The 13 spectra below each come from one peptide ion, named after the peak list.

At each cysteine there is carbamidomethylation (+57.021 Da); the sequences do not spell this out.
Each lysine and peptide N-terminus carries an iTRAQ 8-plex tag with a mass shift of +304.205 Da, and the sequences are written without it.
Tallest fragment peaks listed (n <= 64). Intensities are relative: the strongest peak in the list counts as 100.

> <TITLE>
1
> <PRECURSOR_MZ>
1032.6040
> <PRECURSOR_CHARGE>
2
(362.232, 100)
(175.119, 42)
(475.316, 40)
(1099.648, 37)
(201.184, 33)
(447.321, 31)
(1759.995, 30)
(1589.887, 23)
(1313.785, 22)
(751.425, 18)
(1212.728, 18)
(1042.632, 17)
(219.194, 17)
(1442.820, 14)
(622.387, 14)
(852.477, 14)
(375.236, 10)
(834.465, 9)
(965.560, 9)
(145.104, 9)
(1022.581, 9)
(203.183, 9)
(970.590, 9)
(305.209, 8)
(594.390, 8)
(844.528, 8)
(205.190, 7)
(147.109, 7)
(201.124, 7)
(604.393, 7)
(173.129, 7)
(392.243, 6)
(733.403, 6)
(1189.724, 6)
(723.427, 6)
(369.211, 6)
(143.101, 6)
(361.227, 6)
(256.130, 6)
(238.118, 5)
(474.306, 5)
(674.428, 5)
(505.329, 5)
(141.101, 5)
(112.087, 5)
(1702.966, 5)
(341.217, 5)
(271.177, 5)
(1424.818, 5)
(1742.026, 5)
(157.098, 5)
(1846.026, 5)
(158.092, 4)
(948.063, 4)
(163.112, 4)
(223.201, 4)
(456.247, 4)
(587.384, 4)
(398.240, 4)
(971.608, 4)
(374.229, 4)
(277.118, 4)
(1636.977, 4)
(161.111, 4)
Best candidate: GIFETLGPTGLSLVSLR
Match confidence: almost certain, 99%
Chemical formula: C87[13C]7H158N23[15N]O27
Calculated monoisotopic mass: 2063.1933 Da
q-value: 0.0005
Observed mass: 2063.193 Da
Labelled peaks: 362.232 b1 | 175.119 y1 | 475.316 b2 | 1099.648 y11 | 447.321 a2 | 1589.887 y15 | 1313.785 y13 | 751.425 b4 | 1212.728 y12 | 1042.632 y10 | 1442.820 y14 | 622.387 b3 | 852.477 b5 | 375.236 y3 | 834.465 b5-H2O | 965.560 b6 | 1022.581 b7 | 594.390 a3 | 844.528 y8 | 201.124 int LS | 173.129 int LS-CO | 369.211 int TLGP | 256.130 int GPT | 238.118 int GPT-H2O | 474.306 y4 | 674.428 y6 | 112.087 Imm-R-NH3 | 1702.966 y16 | 271.177 y2-NH3 | 1424.818 y14-H2O | 158.092 y1-NH3 | 456.247 int PTGLS | 587.384 y5 | 277.118 int FE

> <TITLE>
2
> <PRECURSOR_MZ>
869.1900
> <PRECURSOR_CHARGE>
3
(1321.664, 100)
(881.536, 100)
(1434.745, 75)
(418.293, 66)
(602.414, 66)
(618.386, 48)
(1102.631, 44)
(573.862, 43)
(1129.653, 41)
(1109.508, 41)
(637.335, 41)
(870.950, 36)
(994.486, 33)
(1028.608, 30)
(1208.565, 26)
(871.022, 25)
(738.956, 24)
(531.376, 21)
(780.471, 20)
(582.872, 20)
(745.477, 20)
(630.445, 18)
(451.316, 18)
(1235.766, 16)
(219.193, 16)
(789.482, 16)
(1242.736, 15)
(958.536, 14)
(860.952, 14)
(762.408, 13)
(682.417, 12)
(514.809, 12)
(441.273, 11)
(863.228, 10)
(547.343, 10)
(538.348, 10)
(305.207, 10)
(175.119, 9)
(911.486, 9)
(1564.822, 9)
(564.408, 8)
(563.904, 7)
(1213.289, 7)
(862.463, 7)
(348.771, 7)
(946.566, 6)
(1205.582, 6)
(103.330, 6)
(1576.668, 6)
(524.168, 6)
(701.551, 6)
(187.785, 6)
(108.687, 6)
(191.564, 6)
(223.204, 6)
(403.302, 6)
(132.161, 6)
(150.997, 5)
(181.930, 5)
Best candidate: AIIPPPLSAAQITFPFSVK
Match confidence: highly likely, 90%
Chemical formula: C111[13C]14H201N27[15N]2O30
Calculated monoisotopic mass: 2604.5505 Da
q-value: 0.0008
Observed mass: 2604.548 Da
Labelled peaks: 881.536 y5 | 602.414 b3 | 1129.653 y7 | 1028.608 y6 | 451.316 y1 | 1235.766 b10 | 1242.736 y8 | 514.809 y6++ | 441.273 y5++

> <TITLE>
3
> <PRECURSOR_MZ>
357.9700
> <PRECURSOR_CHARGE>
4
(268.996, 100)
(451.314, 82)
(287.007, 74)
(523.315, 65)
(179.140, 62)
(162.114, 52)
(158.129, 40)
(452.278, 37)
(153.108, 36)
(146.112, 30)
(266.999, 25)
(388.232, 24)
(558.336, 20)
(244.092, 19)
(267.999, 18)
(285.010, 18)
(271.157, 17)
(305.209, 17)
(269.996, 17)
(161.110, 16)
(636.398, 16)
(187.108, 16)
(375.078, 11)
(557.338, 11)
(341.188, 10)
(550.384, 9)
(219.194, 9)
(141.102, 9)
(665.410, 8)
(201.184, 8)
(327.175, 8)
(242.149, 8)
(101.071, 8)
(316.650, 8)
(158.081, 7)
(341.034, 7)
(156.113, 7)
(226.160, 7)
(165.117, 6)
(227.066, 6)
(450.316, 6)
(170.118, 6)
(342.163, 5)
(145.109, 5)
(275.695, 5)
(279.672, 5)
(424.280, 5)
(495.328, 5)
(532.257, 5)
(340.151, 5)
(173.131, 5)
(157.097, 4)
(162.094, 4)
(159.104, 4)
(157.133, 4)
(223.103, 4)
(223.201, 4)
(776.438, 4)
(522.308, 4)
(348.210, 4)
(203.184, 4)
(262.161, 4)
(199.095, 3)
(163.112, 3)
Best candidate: FALQDVK
Match confidence: almost certain, 99%
Chemical formula: C52[13C]14H109N15[15N]2O17
Calculated monoisotopic mass: 1427.8598 Da
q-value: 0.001
Observed mass: 1427.851 Da
Labelled peaks: 451.314 y1 | 523.315 b2 | 452.278 b1 | 388.232 y4-H2O++ | 305.209 cleaved tag | 636.398 b3 | 550.384 y2 | 665.410 y3 | 101.071 Imm-Q | 226.160 y1++ | 275.695 y2++ | 424.280 a1 | 776.438 y4-NH3

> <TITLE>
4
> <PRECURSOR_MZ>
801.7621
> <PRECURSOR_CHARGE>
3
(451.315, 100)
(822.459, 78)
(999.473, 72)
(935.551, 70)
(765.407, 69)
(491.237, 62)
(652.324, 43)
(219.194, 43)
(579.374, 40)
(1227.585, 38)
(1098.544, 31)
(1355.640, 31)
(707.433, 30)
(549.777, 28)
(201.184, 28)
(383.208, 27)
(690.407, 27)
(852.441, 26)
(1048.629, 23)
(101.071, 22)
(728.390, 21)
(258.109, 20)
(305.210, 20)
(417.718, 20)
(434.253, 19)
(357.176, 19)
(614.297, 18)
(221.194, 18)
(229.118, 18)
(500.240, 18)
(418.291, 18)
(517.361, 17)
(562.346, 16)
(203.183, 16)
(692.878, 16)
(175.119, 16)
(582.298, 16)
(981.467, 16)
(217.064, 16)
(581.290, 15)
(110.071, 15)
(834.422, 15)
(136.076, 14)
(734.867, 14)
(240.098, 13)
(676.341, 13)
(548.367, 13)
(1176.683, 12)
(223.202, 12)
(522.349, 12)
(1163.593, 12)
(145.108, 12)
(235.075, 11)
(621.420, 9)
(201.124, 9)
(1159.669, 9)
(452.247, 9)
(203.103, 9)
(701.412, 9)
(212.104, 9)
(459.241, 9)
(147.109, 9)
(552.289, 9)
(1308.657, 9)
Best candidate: EM(+15.99)ALSM(+15.99)VEQILDQQK
Match confidence: almost certain, 99%
Chemical formula: C88[13C]14H175N25[15N]2O34S2
Calculated monoisotopic mass: 2402.2647 Da
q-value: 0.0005
Observed mass: 2402.264 Da
Labelled peaks: 451.315 y1 | 822.459 y4 | 999.473 b6 | 935.551 y5 | 765.407 b4 | 652.324 b3 | 579.374 y2 | 1227.585 b8 | 1098.544 b7 | 1355.640 b9 | 707.433 y3 | 690.407 y3-NH3 | 852.441 b5 | 1048.629 y6 | 101.071 Imm-Q | 258.109 int EQ | 305.210 cleaved tag | 434.253 b1 | 357.176 int VEQ | 229.118 int VE | 562.346 y2-NH3 | 981.467 b6-H2O | 217.064 int SM(+15.99)-H2O | 581.290 b2 | 834.422 b5-H2O | 240.098 int EQ-H2O | 1176.683 y7 | 1163.593 b8-CH4SO | 235.075 int SM(+15.99) | 201.124 int LS | 701.412 b4-CH4SO

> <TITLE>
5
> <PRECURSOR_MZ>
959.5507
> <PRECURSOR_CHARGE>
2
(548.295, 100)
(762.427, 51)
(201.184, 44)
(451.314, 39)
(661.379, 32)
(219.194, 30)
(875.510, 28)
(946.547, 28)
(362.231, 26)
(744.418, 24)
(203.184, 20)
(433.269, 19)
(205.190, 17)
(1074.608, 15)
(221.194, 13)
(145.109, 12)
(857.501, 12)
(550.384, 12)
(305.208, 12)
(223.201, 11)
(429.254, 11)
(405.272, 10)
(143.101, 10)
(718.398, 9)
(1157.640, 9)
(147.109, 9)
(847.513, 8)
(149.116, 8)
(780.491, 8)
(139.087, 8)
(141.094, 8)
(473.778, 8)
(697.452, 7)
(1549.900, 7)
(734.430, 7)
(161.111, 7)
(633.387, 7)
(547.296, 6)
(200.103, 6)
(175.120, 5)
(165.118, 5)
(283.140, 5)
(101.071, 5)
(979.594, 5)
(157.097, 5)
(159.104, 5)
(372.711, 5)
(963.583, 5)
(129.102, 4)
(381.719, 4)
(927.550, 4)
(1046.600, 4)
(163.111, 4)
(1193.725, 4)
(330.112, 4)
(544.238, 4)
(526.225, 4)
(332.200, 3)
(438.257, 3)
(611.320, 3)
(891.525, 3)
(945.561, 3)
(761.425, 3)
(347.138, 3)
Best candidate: GADITIAQM(+15.99)FVK
Match confidence: almost certain, 99%
Chemical formula: C72[13C]14H144N20[15N]2O24S
Calculated monoisotopic mass: 1917.0855 Da
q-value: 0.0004
Observed mass: 1917.087 Da
Labelled peaks: 548.295 b3 | 762.427 b5 | 451.314 y1 | 661.379 b4 | 875.510 b6 | 946.547 b7 | 362.231 b1 | 744.418 b5-H2O | 433.269 b2 | 1074.608 b8 | 857.501 b6-H2O | 550.384 y2 | 405.272 a2 | 1157.640 b9-CH4SO | 847.513 a6 | 780.491 y4-CH4SO | 697.452 y3 | 734.430 a5 | 633.387 a4 | 200.103 int AQ | 101.071 Imm-Q | 927.550 p-CH4SO++ | 347.138 int AQM(+15.99)

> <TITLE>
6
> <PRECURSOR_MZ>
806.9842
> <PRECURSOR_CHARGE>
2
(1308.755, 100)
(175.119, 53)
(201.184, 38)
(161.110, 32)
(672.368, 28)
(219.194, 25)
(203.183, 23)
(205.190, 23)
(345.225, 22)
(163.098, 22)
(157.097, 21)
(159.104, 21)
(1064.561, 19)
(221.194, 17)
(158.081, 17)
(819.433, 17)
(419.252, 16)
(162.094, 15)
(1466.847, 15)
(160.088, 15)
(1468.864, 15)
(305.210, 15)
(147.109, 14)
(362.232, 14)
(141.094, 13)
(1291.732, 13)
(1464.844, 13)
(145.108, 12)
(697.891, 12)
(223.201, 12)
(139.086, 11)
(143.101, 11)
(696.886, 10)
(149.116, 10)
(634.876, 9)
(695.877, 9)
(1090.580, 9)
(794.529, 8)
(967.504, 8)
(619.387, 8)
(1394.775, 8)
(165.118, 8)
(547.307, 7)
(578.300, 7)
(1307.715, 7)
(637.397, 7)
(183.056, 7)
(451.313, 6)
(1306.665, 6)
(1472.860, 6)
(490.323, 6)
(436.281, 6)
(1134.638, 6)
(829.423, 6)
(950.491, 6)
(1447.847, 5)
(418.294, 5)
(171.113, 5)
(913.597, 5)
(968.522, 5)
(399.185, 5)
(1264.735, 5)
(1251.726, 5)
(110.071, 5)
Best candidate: GKFPTEAVR
Match confidence: almost certain, 99%
Chemical formula: C59[13C]14H121N19[15N]2O19
Calculated monoisotopic mass: 1611.9558 Da
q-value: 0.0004
Observed mass: 1611.954 Da
Labelled peaks: 175.119 y1 | 672.368 y6 | 345.225 y3 | 819.433 y7 | 305.210 cleaved tag | 362.232 b1 | 634.876 b6++ | 794.529 b2 | 913.597 a3 | 1251.726 y8

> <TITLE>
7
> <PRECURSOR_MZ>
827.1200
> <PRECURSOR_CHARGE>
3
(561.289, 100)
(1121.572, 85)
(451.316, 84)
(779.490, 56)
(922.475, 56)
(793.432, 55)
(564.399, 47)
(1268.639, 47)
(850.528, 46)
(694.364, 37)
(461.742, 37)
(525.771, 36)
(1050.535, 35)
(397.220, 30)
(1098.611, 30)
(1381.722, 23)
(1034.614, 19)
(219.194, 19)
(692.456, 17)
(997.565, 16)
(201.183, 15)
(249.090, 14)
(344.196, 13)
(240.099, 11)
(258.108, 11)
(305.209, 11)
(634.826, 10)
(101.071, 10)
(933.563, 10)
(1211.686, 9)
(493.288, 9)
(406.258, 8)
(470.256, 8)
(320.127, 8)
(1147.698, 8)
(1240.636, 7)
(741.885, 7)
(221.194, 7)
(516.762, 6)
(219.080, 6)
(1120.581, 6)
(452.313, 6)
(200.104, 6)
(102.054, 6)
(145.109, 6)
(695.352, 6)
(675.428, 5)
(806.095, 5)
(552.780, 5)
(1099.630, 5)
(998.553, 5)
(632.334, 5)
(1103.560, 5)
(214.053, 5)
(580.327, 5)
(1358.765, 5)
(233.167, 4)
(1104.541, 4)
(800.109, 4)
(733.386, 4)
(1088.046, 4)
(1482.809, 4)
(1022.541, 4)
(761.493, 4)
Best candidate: TSSNVEQAFLTM(+15.99)ASQIK
Match confidence: almost certain, 99%
Chemical formula: C93[13C]14H179N27[15N]2O35S
Calculated monoisotopic mass: 2478.3249 Da
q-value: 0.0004
Observed mass: 2478.338 Da
Labelled peaks: 1121.572 b8 | 451.316 y1 | 779.490 y4 | 922.475 b6 | 793.432 b5 | 564.399 y2 | 1268.639 b9 | 850.528 y5 | 694.364 b4 | 1050.535 b7 | 1098.611 y7 | 1381.722 b10 | 1034.614 y7-CH4SO | 692.456 y3 | 997.565 y6 | 249.090 int TM(+15.99) | 240.099 int EQ-H2O | 258.108 int EQ | 305.209 cleaved tag | 101.071 Imm-Q | 933.563 y6-CH4SO | 1211.686 y8 | 493.288 b2 | 406.258 b1 | 320.127 int TM(+15.99)A | 1147.698 y8-CH4SO | 1240.636 a9 | 219.080 int M(+15.99)A | 200.104 int QA | 102.054 Imm-E | 675.428 y3-NH3 | 1103.560 b8-H2O | 580.327 b3 | 1358.765 y9 | 1104.541 b8-NH3 | 1022.541 a7

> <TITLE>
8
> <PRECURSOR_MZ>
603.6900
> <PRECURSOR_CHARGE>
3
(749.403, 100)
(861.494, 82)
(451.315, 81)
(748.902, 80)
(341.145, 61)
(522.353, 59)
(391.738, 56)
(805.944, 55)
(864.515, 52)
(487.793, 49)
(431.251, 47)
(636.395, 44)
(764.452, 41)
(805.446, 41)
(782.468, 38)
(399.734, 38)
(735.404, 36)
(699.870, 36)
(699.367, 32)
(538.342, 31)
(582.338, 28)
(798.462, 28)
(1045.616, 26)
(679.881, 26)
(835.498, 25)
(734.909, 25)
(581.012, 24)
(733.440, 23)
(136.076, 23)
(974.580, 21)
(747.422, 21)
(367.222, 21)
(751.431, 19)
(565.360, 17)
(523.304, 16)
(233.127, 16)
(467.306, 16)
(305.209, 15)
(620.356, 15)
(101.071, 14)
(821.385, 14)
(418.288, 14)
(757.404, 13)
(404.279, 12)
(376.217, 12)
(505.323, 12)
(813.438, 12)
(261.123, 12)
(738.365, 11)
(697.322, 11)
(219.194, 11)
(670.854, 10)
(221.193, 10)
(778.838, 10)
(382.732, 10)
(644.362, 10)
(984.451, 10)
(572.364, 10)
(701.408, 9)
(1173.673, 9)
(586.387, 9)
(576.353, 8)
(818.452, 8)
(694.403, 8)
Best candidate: ISDIQLAQNAK
Match confidence: almost certain, 99%
Chemical formula: C65[13C]14H137N21[15N]2O24
Calculated monoisotopic mass: 1808.0617 Da
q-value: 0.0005
Observed mass: 1808.048 Da
Labelled peaks: 861.494 b5 | 451.315 y1 | 522.353 y2 | 636.395 y3 | 764.452 y4 | 1045.616 b7 | 835.498 y5 | 733.440 b4 | 974.580 b6 | 747.422 y4-NH3 | 305.209 cleaved tag | 620.356 b3 | 101.071 Imm-Q | 505.323 b2 | 382.732 y4++ | 644.362 y9-NH3++ | 1173.673 b8

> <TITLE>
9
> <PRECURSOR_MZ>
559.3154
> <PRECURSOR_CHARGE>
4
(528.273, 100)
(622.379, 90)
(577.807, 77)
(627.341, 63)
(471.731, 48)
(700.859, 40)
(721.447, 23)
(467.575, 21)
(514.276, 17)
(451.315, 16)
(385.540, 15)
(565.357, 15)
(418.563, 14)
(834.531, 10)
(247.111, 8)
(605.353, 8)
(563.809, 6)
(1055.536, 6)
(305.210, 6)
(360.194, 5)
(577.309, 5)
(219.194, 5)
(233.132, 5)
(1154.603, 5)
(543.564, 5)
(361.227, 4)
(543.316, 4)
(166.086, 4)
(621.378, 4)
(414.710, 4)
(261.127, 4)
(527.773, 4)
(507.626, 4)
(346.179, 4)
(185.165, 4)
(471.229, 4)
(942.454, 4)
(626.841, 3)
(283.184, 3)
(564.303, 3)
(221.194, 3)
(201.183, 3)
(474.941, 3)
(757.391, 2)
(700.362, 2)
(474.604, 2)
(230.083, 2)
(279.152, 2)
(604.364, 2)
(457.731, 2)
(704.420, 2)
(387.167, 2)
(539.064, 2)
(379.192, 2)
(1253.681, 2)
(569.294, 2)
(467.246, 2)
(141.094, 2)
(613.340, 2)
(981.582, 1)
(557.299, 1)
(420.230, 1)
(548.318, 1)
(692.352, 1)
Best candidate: DHAEANIVVM(+15.99)LVGNK
Match confidence: almost certain, 99%
Chemical formula: C83[13C]14H164N26[15N]2O29S
Calculated monoisotopic mass: 2233.2350 Da
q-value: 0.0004
Observed mass: 2233.232 Da
Labelled peaks: 528.273 b7++ | 622.379 y3 | 577.807 b8++ | 627.341 b9++ | 471.731 b6++ | 700.859 b10++ | 721.447 y4 | 451.315 y1 | 565.357 y2 | 834.531 y5 | 247.111 int VM(+15.99) | 605.353 y3-NH3 | 1055.536 b7 | 305.210 cleaved tag | 360.194 int VM(+15.99)L | 233.132 int M(+15.99)L-CO | 1154.603 b8 | 543.564 p-CH4SO++++ isotope | 361.227 y4++ | 543.316 p-CH4SO++++ | 414.710 b5++ | 261.127 int M(+15.99)L | 346.179 int VVM(+15.99) | 942.454 b6 | 283.184 y2++ | 279.152 b2++ | 704.420 y4-NH3 | 379.192 b4++ | 1253.681 b9 | 569.294 b8-NH3++ | 557.299 b2 | 692.352 b10-NH3++

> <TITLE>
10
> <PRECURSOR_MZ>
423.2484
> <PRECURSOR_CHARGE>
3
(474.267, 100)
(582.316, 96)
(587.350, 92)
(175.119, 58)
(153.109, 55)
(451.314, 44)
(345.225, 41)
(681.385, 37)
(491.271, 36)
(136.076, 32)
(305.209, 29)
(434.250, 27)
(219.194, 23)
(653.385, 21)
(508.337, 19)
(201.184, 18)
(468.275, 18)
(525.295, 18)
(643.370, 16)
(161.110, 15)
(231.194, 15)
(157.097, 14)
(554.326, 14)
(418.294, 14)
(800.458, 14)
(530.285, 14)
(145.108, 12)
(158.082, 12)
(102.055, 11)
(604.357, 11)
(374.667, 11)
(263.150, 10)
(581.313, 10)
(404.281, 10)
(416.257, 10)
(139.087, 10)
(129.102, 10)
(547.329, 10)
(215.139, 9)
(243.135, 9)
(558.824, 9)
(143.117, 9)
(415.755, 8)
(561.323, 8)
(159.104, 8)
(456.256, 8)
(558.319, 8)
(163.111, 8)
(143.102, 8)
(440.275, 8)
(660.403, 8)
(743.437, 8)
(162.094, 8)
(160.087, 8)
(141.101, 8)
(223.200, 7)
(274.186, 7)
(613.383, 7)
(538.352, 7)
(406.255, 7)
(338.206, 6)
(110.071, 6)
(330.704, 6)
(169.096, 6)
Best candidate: YGGVLEAVR
Match confidence: almost certain, 99%
Chemical formula: C50[13C]7H94N15[15N]O16
Calculated monoisotopic mass: 1266.7239 Da
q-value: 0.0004
Observed mass: 1266.723 Da
Labelled peaks: 474.267 y4 | 582.316 b3 | 587.350 y5 | 175.119 y1 | 345.225 y3 | 681.385 b4 | 136.076 Imm-Y | 305.209 cleaved tag | 468.275 b1 | 525.295 b2 | 157.097 int GV | 554.326 a3 | 800.458 y8 | 102.055 Imm-E | 129.102 int GV-CO | 215.139 int LE-CO | 243.135 int LE | 456.256 y4-H2O | 440.275 a1 | 743.437 y7 | 274.186 y2

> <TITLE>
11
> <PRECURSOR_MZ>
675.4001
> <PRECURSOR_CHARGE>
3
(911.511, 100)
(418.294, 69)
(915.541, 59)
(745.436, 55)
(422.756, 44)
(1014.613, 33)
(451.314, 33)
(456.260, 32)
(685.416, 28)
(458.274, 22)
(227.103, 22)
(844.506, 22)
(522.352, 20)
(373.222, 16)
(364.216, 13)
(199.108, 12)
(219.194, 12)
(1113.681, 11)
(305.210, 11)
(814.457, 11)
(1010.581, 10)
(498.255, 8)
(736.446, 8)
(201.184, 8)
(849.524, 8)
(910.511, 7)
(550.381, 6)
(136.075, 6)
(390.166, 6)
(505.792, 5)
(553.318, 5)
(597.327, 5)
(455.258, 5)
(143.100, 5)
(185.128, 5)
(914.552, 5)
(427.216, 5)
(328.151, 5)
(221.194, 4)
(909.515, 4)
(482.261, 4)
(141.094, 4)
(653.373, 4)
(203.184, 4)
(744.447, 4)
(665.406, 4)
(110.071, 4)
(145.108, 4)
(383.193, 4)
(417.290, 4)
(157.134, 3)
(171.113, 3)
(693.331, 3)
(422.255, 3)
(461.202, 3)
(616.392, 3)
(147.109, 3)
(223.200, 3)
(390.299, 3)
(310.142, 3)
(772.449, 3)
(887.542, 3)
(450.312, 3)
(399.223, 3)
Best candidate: IPTEVAVVPEYAK
Match confidence: almost certain, 99%
Chemical formula: C80[13C]14H154N20[15N]2O26
Calculated monoisotopic mass: 2023.1815 Da
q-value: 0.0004
Observed mass: 2023.178 Da
Labelled peaks: 911.511 y5 | 418.294 b1 | 915.541 b6 | 745.436 b4 | 1014.613 b7 | 451.314 y1 | 456.260 y5++ | 685.416 y3 | 227.103 int PE | 844.506 b5 | 522.352 y2 | 199.108 int PT | 1113.681 b8 | 305.210 cleaved tag | 814.457 y4 | 1010.581 y6 | 498.255 int PTEVA | 136.075 Imm-Y | 390.166 int PEY | 505.792 y6++ | 427.216 int PTEV | 328.151 int PTE | 171.113 int VA | 461.202 int PEYA | 616.392 b3 | 390.299 a1 | 887.542 a6 | 399.223 y4-NH3++

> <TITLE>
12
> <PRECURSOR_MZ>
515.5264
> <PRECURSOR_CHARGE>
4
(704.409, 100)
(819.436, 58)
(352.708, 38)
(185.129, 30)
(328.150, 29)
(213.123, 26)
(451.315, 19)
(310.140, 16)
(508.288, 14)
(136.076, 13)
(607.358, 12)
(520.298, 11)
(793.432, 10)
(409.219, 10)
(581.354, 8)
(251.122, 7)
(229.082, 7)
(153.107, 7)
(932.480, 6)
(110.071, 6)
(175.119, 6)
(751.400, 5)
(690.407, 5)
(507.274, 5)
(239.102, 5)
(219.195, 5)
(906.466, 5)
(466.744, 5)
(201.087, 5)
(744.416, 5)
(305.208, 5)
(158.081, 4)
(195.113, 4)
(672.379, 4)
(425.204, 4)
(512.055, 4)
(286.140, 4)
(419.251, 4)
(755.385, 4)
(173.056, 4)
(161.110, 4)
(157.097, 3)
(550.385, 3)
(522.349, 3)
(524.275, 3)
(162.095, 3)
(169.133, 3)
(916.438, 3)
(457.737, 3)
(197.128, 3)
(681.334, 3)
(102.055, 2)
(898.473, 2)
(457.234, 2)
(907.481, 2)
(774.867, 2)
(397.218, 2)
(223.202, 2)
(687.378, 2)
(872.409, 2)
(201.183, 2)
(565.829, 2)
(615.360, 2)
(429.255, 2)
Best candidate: TNLGVEAYNPDGIVHR
Match confidence: highly likely, 90%
Chemical formula: C83[13C]7H143N26[15N]O28
Calculated monoisotopic mass: 2058.0801 Da
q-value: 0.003
Observed mass: 2058.076 Da
Labelled peaks: 136.076 Imm-Y | 520.298 b2 | 793.432 y7 | 581.354 y5 | 110.071 Imm-H | 175.119 y1 | 690.407 b4 | 102.055 Imm-E | 457.234 y12+++ | 907.481 y8 | 397.218 y7++

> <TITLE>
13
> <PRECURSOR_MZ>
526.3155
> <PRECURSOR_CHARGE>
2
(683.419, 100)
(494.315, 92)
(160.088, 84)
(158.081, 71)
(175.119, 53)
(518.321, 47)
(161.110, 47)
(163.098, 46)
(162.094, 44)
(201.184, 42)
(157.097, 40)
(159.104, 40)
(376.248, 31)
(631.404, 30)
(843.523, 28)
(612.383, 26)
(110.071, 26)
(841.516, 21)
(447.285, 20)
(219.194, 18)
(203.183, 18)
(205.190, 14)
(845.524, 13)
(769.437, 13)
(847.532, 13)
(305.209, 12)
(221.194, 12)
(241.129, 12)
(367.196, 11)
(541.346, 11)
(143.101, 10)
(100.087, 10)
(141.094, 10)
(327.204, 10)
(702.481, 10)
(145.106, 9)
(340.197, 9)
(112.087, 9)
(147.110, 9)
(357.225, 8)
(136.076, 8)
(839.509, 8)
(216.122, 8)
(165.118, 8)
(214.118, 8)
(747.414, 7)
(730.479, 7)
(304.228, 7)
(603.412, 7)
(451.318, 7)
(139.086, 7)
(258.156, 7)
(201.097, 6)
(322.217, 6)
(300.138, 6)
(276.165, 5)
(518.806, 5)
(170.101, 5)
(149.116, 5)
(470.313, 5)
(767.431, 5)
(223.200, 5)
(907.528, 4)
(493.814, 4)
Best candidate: AAAIVM(+15.99)R
Match confidence: highly likely, 90%
Chemical formula: C38[13C]7H82N13[15N]O12S
Calculated monoisotopic mass: 1050.6163 Da
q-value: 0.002
Observed mass: 1050.616 Da
Labelled peaks: 494.315 p-CH4SO++ | 175.119 y1 | 518.321 b3 | 376.248 b1 | 631.404 b4 | 612.383 y6-CH4SO | 447.285 b2 | 305.209 cleaved tag | 541.346 y5-CH4SO | 702.481 a5 | 112.087 Imm-R-NH3 | 357.225 y3-CH4SO | 730.479 b5 | 603.412 a4 | 258.156 y2-CH4SO

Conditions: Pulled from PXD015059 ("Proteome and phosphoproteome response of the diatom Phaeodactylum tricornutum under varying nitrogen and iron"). organism=Phaeodactylum tricornutum. Peptides were generated by digestion with trypsin. Which instrument? LTQ Orbitrap Velos.